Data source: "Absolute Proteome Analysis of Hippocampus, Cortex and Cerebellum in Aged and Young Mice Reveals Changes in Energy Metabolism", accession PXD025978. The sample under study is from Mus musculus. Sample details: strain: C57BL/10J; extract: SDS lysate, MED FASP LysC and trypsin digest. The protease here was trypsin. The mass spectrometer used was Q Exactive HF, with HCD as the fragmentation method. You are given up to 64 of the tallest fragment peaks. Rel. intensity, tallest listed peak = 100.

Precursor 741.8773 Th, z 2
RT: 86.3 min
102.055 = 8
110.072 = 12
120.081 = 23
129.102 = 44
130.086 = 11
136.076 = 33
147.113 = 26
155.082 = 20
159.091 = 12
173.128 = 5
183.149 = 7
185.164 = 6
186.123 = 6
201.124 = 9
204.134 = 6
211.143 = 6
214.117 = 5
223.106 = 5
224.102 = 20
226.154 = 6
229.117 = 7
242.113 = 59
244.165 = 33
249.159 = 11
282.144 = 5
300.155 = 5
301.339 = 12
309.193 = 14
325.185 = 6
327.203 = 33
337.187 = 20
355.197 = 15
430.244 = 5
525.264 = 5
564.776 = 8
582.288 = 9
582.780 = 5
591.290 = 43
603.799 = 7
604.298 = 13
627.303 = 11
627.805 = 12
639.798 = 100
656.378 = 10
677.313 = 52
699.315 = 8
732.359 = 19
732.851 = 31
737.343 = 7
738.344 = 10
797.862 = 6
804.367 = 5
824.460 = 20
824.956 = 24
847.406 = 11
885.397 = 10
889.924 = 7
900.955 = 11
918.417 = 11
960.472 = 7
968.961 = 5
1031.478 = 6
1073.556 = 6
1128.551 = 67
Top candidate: PGSLPLNAEACWPK, 99%
Mods: none | Molecular formula: C67H103N17O19S | Calculated monoisotopic mass: 1481.7337 Da | Error: +4.3 ppm | Explained intensity: 40% | Bond coverage: 8 of 13 | Protein: Hydroxymethylglutaryl-CoA synthase, cytoplasmic (Hmgcs1, Q8JZK9) | Protein positions: 2-15 | Neutral mass: 1481.740 Da
Identified fragments:
  147.113 y1 +K
  244.165 y2 +P
  430.244 y3 +W
  804.367 y7
  918.417 y8 +N
  1128.551 y10 +PL
  564.776 y10^2
  155.082 b2 +PG
  242.113 b3 +S
  355.197 b4 +L
  129.102 y1-H2O
  130.086 y1-NH3
  226.154 y2-H2O
  224.102 b3-H2O
  337.187 b4-H2O
  214.117 a3
  327.203 a4
  325.185 int(PLN)
  525.264 int(PLNAE)
  102.055 imm. E
  159.091 imm. W